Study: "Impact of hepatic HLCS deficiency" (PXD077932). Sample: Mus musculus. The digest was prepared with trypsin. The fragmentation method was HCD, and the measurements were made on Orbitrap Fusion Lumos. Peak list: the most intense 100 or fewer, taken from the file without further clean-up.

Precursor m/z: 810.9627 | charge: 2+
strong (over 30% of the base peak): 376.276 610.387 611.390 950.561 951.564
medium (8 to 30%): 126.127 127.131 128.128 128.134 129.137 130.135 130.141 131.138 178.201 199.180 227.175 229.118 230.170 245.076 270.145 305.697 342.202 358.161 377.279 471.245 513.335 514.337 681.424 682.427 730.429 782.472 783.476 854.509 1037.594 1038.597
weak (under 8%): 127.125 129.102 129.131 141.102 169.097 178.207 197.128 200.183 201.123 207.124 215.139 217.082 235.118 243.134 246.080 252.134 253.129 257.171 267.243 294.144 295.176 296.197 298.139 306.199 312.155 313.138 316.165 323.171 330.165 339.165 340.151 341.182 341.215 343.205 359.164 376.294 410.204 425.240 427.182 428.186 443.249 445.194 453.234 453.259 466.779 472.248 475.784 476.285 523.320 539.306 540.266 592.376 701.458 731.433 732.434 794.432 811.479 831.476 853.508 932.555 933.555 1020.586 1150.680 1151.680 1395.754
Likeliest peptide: LLDELSPATAPHK[+229.1629], probability 99%
Calculated monoisotopic mass: 1619.9086 Da | Mass error: +1.4 ppm | Intensity explained: 77% | Backbone bonds with an ion: 11 of 12 | Protein match: Ferrochelatase, mitochondrial (Fech, P22315)
Identified fragments: 126.127: reporter ion; 127.125: reporter ion; 127.131: reporter ion; 128.128: reporter ion; 128.134: reporter ion; 129.131: reporter ion; 129.137: reporter ion; 130.135: reporter ion; 130.141: reporter ion; 131.138: reporter ion; 141.102: int(PA-CO); 169.097: int(PA); 199.180: a2; 200.183: a2 isotope; 201.123: int(LS); 207.124: int(PH-CO); 215.139: int(EL-CO); 217.082: int(DE-CO); 227.175: b2; 229.118: int(LD); 230.170: tag ion; 235.118: int(PH); 243.134: int(EL); 245.076: int(DE); 246.080: int(DE) isotope; 252.134: int(PAT-H2O); 270.145: int(PAT); 312.155: int(ELS-H2O); 330.165: int(ELS); 340.151: int(LDE-H2O); 341.182: int(PATA); 342.202: b3; 343.205: b3 isotope; 358.161: int(LDE); 359.164: int(LDE) isotope; 376.276: y1; 377.279: y1 isotope; 443.249: a4; 445.194: int(DELS); 453.234: b4-H2O; 466.779: y7-H2O(2+); 471.245: b4; 472.248: b4 isotope; 475.784: y7(2+); 513.335: y2; 514.337: y2 isotope; 592.376: y3-H2O; 610.387: y3; 611.390: y3 isotope; 681.424: y4; 682.427: y4 isotope; 782.472: y5; 783.476: y5 isotope; 853.508: y6; 854.509: y6 isotope; 932.555: y7-H2O; 950.561: y7; 1037.594: y8; 1150.680: y9